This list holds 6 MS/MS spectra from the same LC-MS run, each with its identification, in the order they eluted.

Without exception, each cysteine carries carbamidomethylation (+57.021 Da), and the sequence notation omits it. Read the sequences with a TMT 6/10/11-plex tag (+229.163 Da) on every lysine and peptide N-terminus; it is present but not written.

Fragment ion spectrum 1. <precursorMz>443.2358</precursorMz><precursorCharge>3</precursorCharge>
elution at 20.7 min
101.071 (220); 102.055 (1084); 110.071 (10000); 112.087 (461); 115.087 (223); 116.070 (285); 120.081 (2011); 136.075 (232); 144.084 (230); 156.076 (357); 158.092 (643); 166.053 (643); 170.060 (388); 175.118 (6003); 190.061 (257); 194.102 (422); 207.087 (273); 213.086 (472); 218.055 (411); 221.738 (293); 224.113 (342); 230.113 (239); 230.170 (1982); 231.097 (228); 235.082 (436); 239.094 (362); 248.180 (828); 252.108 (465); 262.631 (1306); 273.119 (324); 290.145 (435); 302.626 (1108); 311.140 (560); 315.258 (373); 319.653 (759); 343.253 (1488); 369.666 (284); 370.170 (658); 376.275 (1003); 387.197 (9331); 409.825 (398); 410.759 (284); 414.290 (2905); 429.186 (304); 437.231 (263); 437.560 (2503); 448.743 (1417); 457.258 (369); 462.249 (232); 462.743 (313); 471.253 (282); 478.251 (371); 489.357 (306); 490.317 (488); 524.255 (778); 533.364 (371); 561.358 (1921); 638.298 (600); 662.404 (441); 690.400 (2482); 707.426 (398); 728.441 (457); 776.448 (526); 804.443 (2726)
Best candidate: LAFENHPDR
ID confidence: 99%
Mods: only the fixed ones
Neutral mass: 1326.686 Da
Assigned peaks:
101.071 (220) <?>; 102.055 (1084) <E immonium>; 110.071 (10000) <H immonium>; 112.087 (461) <R-NH3 immonium>; 115.087 (223) <?>; 116.070 (285) <?>; 120.081 (2011) <F immonium>; 136.075 (232) <?>; 144.084 (230) <?>; 156.076 (357) <?>; 158.092 (643) <y1-NH3>; 166.053 (643) <?>; 170.060 (388) <?>; 175.118 (6003) <y1>; 190.061 (257) <?>; 194.102 (422) <y3++>; 207.087 (273) <?>; 213.086 (472) <internal-PD>; 218.055 (411) <?>; 221.738 (293) <?>; 224.113 (342) <internal-NH-CO>; 230.113 (239) <?>; 230.170 (1982) <whole tag>; 231.097 (228) <?>; 235.082 (436) <?>; 239.094 (362) <?>; 248.180 (828) <?>; 252.108 (465) <internal-NH>; 262.631 (1306) <y4++>; 273.119 (324) <y2-NH3>; 290.145 (435) <y2>; 302.626 (1108) <?>; 311.140 (560) <y5-NH3++>; 315.258 (373) <a1>; 319.653 (759) <y5++>; 343.253 (1488) <b1>; 369.666 (284) <?>; 370.170 (658) <y3-NH3>; 376.275 (1003) <?>; 387.197 (9331) <y3>; 409.825 (398) <?>; 410.759 (284) <?>; 414.290 (2905) <b2>; 429.186 (304) <?>; 437.231 (263) <parent-H2O+++>; 437.560 (2503) <parent-NH3+++>; 448.743 (1417) <?>; 457.258 (369) <?>; 462.249 (232) <b6-H2O++>; 462.743 (313) <b6-NH3++>; 471.253 (282) <b6++>; 478.251 (371) <?>; 489.357 (306) <?>; 490.317 (488) <?>; 524.255 (778) <y4>; 533.364 (371) <a3>; 561.358 (1921) <b3>; 638.298 (600) <y5>; 662.404 (441) <a4>; 690.400 (2482) <b4>; 707.426 (398) <?>; 728.441 (457) <?>; 776.448 (526) <a5>; 804.443 (2726) <b5>

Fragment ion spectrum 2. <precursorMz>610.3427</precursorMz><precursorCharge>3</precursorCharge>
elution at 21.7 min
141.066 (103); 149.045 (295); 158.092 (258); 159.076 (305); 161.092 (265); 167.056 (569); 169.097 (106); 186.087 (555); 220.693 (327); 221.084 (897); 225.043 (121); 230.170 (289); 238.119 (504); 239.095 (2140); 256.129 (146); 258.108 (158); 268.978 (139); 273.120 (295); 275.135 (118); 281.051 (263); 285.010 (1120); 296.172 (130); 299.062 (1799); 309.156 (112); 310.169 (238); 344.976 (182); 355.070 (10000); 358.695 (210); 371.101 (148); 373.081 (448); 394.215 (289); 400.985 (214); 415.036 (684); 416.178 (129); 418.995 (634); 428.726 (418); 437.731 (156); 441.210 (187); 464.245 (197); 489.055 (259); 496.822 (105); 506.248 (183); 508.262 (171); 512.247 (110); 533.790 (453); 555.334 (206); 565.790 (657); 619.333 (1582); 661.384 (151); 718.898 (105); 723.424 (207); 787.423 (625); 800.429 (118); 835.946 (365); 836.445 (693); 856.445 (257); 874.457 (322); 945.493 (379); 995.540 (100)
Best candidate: YDAEEVCKK
ID confidence: 90%
Mods: only the fixed ones
Neutral mass: 1828.006 Da
Assigned peaks:
141.066 (103) <?>; 149.045 (295) <?>; 158.092 (258) <?>; 159.076 (305) <?>; 161.092 (265) <?>; 167.056 (569) <?>; 169.097 (106) <?>; 186.087 (555) <?>; 220.693 (327) <?>; 221.084 (897) <?>; 225.043 (121) <?>; 230.170 (289) <whole tag>; 238.119 (504) <?>; 239.095 (2140) <?>; 256.129 (146) <?>; 258.108 (158) <?>; 268.978 (139) <?>; 273.120 (295) <?>; 275.135 (118) <?>; 281.051 (263) <?>; 285.010 (1120) <?>; 296.172 (130) <?>; 299.062 (1799) <?>; 309.156 (112) <?>; 310.169 (238) <?>; 344.976 (182) <?>; 355.070 (10000) <?>; 358.695 (210) <?>; 371.101 (148) <?>; 373.081 (448) <?>; 394.215 (289) <?>; 400.985 (214) <?>; 415.036 (684) <?>; 416.178 (129) <?>; 418.995 (634) <?>; 428.726 (418) <?>; 437.731 (156) <?>; 441.210 (187) <?>; 464.245 (197) <?>; 489.055 (259) <?>; 496.822 (105) <y4++>; 506.248 (183) <?>; 508.262 (171) <b2>; 512.247 (110) <?>; 533.790 (453) <?>; 555.334 (206) <?>; 565.790 (657) <?>; 619.333 (1582) <?>; 661.384 (151) <y7++>; 718.898 (105) <y8++>; 723.424 (207) <?>; 787.423 (625) <?>; 800.429 (118) <?>; 835.946 (365) <?>; 836.445 (693) <?>; 856.445 (257) <?>; 874.457 (322) <?>; 945.493 (379) <?>; 995.540 (100) <?>

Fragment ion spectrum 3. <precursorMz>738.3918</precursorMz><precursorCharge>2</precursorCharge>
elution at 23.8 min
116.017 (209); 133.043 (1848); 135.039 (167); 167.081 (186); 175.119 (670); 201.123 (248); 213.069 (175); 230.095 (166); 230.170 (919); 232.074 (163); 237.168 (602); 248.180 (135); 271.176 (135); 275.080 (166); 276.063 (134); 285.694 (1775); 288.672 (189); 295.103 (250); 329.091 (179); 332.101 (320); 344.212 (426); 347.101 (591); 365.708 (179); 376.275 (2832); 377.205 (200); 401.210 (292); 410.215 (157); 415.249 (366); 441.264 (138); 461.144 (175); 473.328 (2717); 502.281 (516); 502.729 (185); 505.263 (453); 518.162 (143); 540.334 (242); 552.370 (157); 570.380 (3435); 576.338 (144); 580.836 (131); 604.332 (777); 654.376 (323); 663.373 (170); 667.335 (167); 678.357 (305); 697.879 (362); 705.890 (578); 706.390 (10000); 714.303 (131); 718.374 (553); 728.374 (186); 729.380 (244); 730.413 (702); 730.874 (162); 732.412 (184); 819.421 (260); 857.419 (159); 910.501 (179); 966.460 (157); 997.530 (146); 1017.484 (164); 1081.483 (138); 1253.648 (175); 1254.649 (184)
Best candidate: NASPEEM[Oxidation]IAIR
ID confidence: 90%
Mods: oxidation on M7
Neutral mass: 1474.769 Da
Assigned peaks:
116.017 (209) <?>; 133.043 (1848) <?>; 135.039 (167) <?>; 167.081 (186) <?>; 175.119 (670) <y1>; 201.123 (248) <?>; 213.069 (175) <?>; 230.095 (166) <?>; 230.170 (919) <whole tag>; 232.074 (163) <?>; 237.168 (602) <?>; 248.180 (135) <?>; 271.176 (135) <y2-NH3>; 275.080 (166) <?>; 276.063 (134) <?>; 285.694 (1775) <?>; 288.672 (189) <?>; 295.103 (250) <?>; 329.091 (179) <?>; 332.101 (320) <?>; 344.212 (426) <b1>; 347.101 (591) <?>; 365.708 (179) <?>; 376.275 (2832) <?>; 377.205 (200) <?>; 401.210 (292) <?>; 410.215 (157) <?>; 415.249 (366) <b2>; 441.264 (138) <?>; 461.144 (175) <?>; 473.328 (2717) <?>; 502.281 (516) <b3>; 502.729 (185) <?>; 505.263 (453) <?>; 518.162 (143) <?>; 540.334 (242) <?>; 552.370 (157) <?>; 570.380 (3435) <?>; 576.338 (144) <?>; 580.836 (131) <?>; 604.332 (777) <?>; 654.376 (323) <?>; 663.373 (170) <?>; 667.335 (167) <?>; 678.357 (305) <?>; 697.879 (362) <?>; 705.890 (578) <?>; 706.390 (10000) <parent-CH4SO++>; 714.303 (131) <?>; 718.374 (553) <?>; 728.374 (186) <b5>; 729.380 (244) <parent-H2O++>; 730.413 (702) <?>; 730.874 (162) <?>; 732.412 (184) <?>; 819.421 (260) <?>; 857.419 (159) <b6>; 910.501 (179) <y8-CH4SO>; 966.460 (157) <?>; 997.530 (146) <y9-CH4SO>; 1017.484 (164) <?>; 1081.483 (138) <?>; 1253.648 (175) <?>; 1254.649 (184) <?>

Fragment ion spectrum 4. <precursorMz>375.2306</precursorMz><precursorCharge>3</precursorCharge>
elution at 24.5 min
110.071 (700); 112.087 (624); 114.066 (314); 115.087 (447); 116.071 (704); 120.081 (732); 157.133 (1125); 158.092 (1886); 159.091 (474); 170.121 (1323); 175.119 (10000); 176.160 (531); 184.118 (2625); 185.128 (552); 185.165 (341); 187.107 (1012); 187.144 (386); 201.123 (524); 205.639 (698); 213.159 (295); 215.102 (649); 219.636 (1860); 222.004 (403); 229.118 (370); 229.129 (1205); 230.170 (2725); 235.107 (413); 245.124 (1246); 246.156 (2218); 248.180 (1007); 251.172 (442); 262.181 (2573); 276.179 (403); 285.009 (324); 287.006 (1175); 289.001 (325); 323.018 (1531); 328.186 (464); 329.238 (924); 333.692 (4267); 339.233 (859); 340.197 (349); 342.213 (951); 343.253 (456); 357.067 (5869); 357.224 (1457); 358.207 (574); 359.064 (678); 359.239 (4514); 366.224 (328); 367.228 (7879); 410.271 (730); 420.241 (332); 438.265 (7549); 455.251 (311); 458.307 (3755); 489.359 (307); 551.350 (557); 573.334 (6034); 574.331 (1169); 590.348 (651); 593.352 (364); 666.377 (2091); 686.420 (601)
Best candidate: HALDVLAR
ID confidence: 99%
Mods: only the fixed ones
Neutral mass: 1122.670 Da
Assigned peaks:
110.071 (700) <H immonium>; 112.087 (624) <R-NH3 immonium>; 114.066 (314) <?>; 115.087 (447) <?>; 116.071 (704) <?>; 120.081 (732) <?>; 157.133 (1125) <internal-AL-CO>; 158.092 (1886) <y1-NH3>; 159.091 (474) <?>; 170.121 (1323) <?>; 175.119 (10000) <y1>; 176.160 (531) <?>; 184.118 (2625) <b1++>; 185.128 (552) <internal-AL>; 185.165 (341) <internal-VL-CO>; 187.107 (1012) <internal-DV-CO>; 187.144 (386) <?>; 201.123 (524) <internal-LD-CO>; 205.639 (698) <?>; 213.159 (295) <internal-VL>; 215.102 (649) <internal-DV>; 219.636 (1860) <b2++>; 222.004 (403) <?>; 229.118 (370) <internal-LD>; 229.129 (1205) <y2-NH3>; 230.170 (2725) <whole tag>; 235.107 (413) <?>; 245.124 (1246) <?>; 246.156 (2218) <y2>; 248.180 (1007) <?>; 251.172 (442) <?>; 262.181 (2573) <?>; 276.179 (403) <b3++>; 285.009 (324) <?>; 287.006 (1175) <?>; 289.001 (325) <?>; 323.018 (1531) <?>; 328.186 (464) <internal-LDV>; 329.238 (924) <?>; 333.692 (4267) <b4++>; 339.233 (859) <a1>; 340.197 (349) <?>; 342.213 (951) <y3-NH3>; 343.253 (456) <?>; 357.067 (5869) <?>; 357.224 (1457) <?>; 358.207 (574) <?>; 359.064 (678) <?>; 359.239 (4514) <y3>; 366.224 (328) <?>; 367.228 (7879) <b1>; 410.271 (730) <a2>; 420.241 (332) <?>; 438.265 (7549) <b2>; 455.251 (311) <?>; 458.307 (3755) <y4>; 489.359 (307) <?>; 551.350 (557) <b3>; 573.334 (6034) <y5>; 574.331 (1169) <?>; 590.348 (651) <?>; 593.352 (364) <?>; 666.377 (2091) <b4>; 686.420 (601) <y6>

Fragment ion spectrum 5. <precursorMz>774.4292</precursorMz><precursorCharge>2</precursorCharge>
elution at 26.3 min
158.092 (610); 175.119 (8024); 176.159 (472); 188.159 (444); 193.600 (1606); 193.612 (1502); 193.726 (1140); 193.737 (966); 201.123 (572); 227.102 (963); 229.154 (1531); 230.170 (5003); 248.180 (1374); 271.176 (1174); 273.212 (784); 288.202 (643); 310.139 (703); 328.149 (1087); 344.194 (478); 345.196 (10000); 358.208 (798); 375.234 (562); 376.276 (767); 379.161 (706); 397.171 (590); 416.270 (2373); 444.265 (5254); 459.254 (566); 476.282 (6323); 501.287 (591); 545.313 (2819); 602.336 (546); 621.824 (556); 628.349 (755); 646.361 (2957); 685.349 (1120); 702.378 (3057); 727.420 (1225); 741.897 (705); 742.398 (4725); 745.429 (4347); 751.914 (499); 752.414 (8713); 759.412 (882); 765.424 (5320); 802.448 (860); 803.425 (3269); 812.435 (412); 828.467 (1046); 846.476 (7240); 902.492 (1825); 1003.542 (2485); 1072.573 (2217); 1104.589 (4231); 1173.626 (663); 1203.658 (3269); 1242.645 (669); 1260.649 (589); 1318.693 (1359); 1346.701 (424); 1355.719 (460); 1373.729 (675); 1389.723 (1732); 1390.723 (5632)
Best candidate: DVTTVTPETSIR
ID confidence: 99%
Mods: only the fixed ones
Neutral mass: 1546.844 Da
Assigned peaks:
158.092 (610) <y1-NH3>; 175.119 (8024) <y1>; 176.159 (472) <?>; 188.159 (444) <?>; 193.600 (1606) <?>; 193.612 (1502) <?>; 193.726 (1140) <?>; 193.737 (966) <?>; 201.123 (572) <internal-VT>; 227.102 (963) <internal-PE>; 229.154 (1531) <?>; 230.170 (5003) <whole tag>; 248.180 (1374) <?>; 271.176 (1174) <y2-NH3>; 273.212 (784) <?>; 288.202 (643) <y2>; 310.139 (703) <internal-TPE-H2O>; 328.149 (1087) <internal-TPE>; 344.194 (478) <?>; 345.196 (10000) <b1>; 358.208 (798) <y3-NH3>; 375.234 (562) <y3>; 376.276 (767) <?>; 379.161 (706) <?>; 397.171 (590) <?>; 416.270 (2373) <a2>; 444.265 (5254) <b2>; 459.254 (566) <y4-NH3>; 476.282 (6323) <y4>; 501.287 (591) <?>; 545.313 (2819) <b3>; 602.336 (546) <y11++>; 621.824 (556) <?>; 628.349 (755) <b4-H2O>; 646.361 (2957) <b4>; 685.349 (1120) <y6-NH3>; 702.378 (3057) <y6>; 727.420 (1225) <b5-H2O>; 741.897 (705) <?>; 742.398 (4725) <?>; 745.429 (4347) <b5>; 751.914 (499) <?>; 752.414 (8713) <?>; 759.412 (882) <?>; 765.424 (5320) <parent-H2O++>; 802.448 (860) <?>; 803.425 (3269) <y7>; 812.435 (412) <?>; 828.467 (1046) <b6-H2O>; 846.476 (7240) <b6>; 902.492 (1825) <y8>; 1003.542 (2485) <y9>; 1072.573 (2217) <b8>; 1104.589 (4231) <y10>; 1173.626 (663) <b9>; 1203.658 (3269) <y11>; 1242.645 (669) <b10-H2O>; 1260.649 (589) <b10>; 1318.693 (1359) <?>; 1346.701 (424) <?>; 1355.719 (460) <b11-H2O>; 1373.729 (675) <b11>; 1389.723 (1732) <?>; 1390.723 (5632) <?>

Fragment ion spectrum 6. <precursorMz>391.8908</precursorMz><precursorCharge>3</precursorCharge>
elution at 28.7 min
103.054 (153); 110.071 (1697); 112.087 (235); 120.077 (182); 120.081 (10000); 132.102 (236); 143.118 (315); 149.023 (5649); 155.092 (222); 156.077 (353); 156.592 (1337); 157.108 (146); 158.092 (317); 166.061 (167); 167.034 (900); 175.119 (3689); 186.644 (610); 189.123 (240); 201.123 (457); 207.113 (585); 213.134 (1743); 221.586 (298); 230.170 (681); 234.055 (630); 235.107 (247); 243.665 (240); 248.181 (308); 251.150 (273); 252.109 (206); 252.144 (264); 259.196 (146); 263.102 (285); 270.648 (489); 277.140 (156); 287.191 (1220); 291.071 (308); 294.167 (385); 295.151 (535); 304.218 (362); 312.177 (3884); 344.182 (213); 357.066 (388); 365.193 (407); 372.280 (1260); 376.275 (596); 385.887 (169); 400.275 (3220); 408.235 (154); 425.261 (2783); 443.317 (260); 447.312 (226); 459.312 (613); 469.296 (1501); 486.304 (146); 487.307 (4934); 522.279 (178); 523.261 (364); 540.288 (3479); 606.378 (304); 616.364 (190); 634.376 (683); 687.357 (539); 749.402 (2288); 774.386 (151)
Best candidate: GISFDIHR
ID confidence: 99%
Mods: only the fixed ones
Neutral mass: 1172.651 Da
Assigned peaks:
103.054 (153) <?>; 110.071 (1697) <H immonium>; 112.087 (235) <R-NH3 immonium>; 120.077 (182) <?>; 120.081 (10000) <F immonium>; 132.102 (236) <?>; 143.118 (315) <?>; 149.023 (5649) <?>; 155.092 (222) <?>; 156.077 (353) <?>; 156.592 (1337) <y2++>; 157.108 (146) <y1-H2O>; 158.092 (317) <y1-NH3>; 166.061 (167) <?>; 167.034 (900) <?>; 175.119 (3689) <y1>; 186.644 (610) <?>; 189.123 (240) <?>; 201.123 (457) <internal-IS>; 207.113 (585) <internal-SF-CO>; 213.134 (1743) <y3++>; 221.586 (298) <?>; 230.170 (681) <whole tag>; 234.055 (630) <?>; 235.107 (247) <internal-SF>; 243.665 (240) <?>; 248.181 (308) <?>; 251.150 (273) <internal-IH>; 252.109 (206) <?>; 252.144 (264) <?>; 259.196 (146) <a1>; 263.102 (285) <internal-FD>; 270.648 (489) <y4++>; 277.140 (156) <?>; 287.191 (1220) <b1>; 291.071 (308) <?>; 294.167 (385) <y2-H2O>; 295.151 (535) <y2-NH3>; 304.218 (362) <?>; 312.177 (3884) <y2>; 344.182 (213) <y5++>; 357.066 (388) <?>; 365.193 (407) <?>; 372.280 (1260) <a2>; 376.275 (596) <?>; 385.887 (169) <parent-H2O+++>; 400.275 (3220) <b2>; 408.235 (154) <y3-NH3>; 425.261 (2783) <y3>; 443.317 (260) <?>; 447.312 (226) <?>; 459.312 (613) <a3>; 469.296 (1501) <b3-H2O>; 486.304 (146) <?>; 487.307 (4934) <b3>; 522.279 (178) <y4-H2O>; 523.261 (364) <y4-NH3>; 540.288 (3479) <y4>; 606.378 (304) <a4>; 616.364 (190) <b4-H2O>; 634.376 (683) <b4>; 687.357 (539) <y5>; 749.402 (2288) <b5>; 774.386 (151) <y6>

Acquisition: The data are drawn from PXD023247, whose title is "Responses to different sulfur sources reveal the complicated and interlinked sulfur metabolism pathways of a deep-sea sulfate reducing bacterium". The sample was prepared from Oceanidesulfovibrio marinus. Conditions of this sample: run type: fraction series; strain: CS1; material: cells. The peptides come from proteins digested with trypsin. Fragmentation: HCD; instrument: Q Exactive Plus.